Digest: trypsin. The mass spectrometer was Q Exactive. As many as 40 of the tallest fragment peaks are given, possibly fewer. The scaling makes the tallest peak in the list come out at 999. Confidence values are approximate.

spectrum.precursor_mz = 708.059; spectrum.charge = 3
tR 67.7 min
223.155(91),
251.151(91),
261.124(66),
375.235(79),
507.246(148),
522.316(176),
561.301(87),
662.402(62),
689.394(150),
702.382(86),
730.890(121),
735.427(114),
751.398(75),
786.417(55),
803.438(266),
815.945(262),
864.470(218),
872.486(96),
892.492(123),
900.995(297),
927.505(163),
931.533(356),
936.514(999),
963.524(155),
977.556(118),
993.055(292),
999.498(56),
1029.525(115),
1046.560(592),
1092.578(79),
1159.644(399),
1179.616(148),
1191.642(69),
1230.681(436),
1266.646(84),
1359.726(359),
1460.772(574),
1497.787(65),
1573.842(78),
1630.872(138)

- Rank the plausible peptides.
  * HLAGLGLTEAIDKNKADLSR (confidence 0.99)

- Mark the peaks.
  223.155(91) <a(2)>,
251.151(91) <b(2)>,
261.124(66) <n/a>,
375.235(79) <y(3)>,
507.246(148) <n/a>,
522.316(176) <n/a>,
561.301(87) <y(5)>,
662.402(62) <b(7)>,
689.394(150) <y(6)>,
702.382(86) <precursor-NH3+++>,
730.890(121) <y(13)++>,
735.427(114) <n/a>,
751.398(75) <n/a>,
786.417(55) <y(7)-NH3>,
803.438(266) <y(7)>,
815.945(262) <y(15)++>,
864.470(218) <n/a>,
872.486(96) <y(16)++>,
892.492(123) <b(9)>,
900.995(297) <y(17)++>,
927.505(163) <y(18)-H2O++>,
931.533(356) <y(8)>,
936.514(999) <y(18)++>,
963.524(155) <b(10)>,
977.556(118) <n/a>,
993.055(292) <y(19)++>,
999.498(56) <n/a>,
1029.525(115) <y(9)-NH3>,
1046.560(592) <y(9)>,
1092.578(79) <n/a>,
1159.644(399) <y(10)>,
1179.616(148) <n/a>,
1191.642(69) <b(12)>,
1230.681(436) <y(11)>,
1266.646(84) <n/a>,
1359.726(359) <y(12)>,
1460.772(574) <y(13)>,
1497.787(65) <n/a>,
1573.842(78) <n/a>,
1630.872(138) <y(15)>

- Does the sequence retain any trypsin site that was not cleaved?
  Total missed: 2 (after K13 and K15).

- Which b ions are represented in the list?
  b2, b7, b9, b10 and b12.

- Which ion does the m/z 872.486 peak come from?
  That's y(16)++ at m/z 872.486, in other words the last 16 residues (LGLTEAIDKNKADLSR), charge 2+.

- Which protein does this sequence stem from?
  Serpin H1 (Serpinh1, P19324), residues 319 to 338.